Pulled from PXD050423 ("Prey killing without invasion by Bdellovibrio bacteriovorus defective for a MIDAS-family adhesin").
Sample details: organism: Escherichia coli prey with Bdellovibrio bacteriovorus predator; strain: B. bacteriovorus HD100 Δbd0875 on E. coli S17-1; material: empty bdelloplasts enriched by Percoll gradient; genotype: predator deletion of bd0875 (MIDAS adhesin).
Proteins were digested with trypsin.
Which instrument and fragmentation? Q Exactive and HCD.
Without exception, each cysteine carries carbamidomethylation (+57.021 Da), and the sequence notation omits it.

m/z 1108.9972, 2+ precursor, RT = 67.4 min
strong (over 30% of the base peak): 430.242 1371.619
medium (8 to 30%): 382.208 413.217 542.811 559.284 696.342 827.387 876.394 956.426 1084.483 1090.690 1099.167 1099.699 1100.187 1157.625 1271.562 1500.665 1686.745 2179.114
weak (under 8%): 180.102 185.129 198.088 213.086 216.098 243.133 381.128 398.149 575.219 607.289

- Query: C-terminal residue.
  Arginine (R).

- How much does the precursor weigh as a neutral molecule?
  Neutral mass: 2215.980 Da; formula: (m/z − 1.00728) × 2.

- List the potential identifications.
  ALQSMWETWQEMHEPGTR
ID confidence: 0.99
Competing matches: n/a

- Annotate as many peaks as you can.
  b(2) at 185.129, internal QS-H2O at 198.088, internal QS at 216.098, b(4)-H2O at 382.208, internal EMH at 398.149, y(4)-NH3 at 413.217, y(4) at 430.242, y(5) at 559.284, y(6) at 696.342, y(7) at 827.387, y(8) at 956.426, y(9) at 1084.483, y(11) at 1371.619, y(12) at 1500.665, y(13) at 1686.745

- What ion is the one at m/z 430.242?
  Assignment for m/z 430.242: y(4), i.e. the last 4 residues (PGTR), charge 1+.

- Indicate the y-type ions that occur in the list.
  y4, y5, y6, y7, y8, y9, y11, y12 and y13.

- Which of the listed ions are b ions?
  b2.